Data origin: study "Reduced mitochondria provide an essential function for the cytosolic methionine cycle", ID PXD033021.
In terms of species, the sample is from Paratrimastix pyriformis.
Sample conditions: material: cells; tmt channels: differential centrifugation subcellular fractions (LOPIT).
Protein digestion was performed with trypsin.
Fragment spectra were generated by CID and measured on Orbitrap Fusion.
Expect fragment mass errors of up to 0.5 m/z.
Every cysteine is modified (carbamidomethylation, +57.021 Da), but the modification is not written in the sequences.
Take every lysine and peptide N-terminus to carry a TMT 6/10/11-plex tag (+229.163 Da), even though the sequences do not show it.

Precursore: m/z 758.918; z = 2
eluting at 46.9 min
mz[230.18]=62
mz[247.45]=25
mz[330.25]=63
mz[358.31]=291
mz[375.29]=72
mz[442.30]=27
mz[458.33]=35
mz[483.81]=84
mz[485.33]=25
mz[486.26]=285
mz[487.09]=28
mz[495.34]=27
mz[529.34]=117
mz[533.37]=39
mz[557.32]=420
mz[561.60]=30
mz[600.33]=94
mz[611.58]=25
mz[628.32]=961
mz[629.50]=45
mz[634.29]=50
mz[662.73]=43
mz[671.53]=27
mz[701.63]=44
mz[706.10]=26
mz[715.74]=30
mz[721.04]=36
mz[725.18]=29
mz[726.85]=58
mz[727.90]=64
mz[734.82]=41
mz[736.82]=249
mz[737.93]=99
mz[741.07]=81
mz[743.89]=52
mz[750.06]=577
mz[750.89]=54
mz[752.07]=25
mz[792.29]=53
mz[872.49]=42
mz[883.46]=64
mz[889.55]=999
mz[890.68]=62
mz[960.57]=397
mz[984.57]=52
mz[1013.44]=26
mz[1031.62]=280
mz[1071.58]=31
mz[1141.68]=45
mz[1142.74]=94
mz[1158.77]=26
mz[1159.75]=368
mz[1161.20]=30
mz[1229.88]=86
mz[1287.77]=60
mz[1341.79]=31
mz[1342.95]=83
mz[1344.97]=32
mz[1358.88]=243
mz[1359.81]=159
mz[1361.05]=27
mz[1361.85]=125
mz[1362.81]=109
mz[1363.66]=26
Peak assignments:
mz,ion
533.37,y5
634.29,y6
889.55,y9
960.57,y10
1031.62,y11
1159.75,y12
358.31,b1
486.26,b2
557.32,b3
628.32,b4
883.46,b7
984.57,b8
1071.58,b9
1158.77,b10
1229.88,b11
1342.95,b12
872.49,y9-NH3
1142.74,y12-NH3
611.58,b4-NH3
330.25,a1
458.33,a2
529.34,a3
600.33,a4
750.06,precursor-H2O++
487.09,b2 13C
629.50,b4 13C
890.68,y9 13C
Shortlist:
* QQAAPGTTSSALR, very strong, 99%
Mods: only the fixed ones; Molecular formula: C60[13C]4H110N19[15N]O22; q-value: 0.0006; From protein: V-type proton ATPase subunit a (PAPYR_10425, A0ABQ8U8U1); Location: 171-183; Organism: Paratrimastix pyriformis; Measured neutral mass: 1515.821 Da; Specificity: one end was not made by the enzyme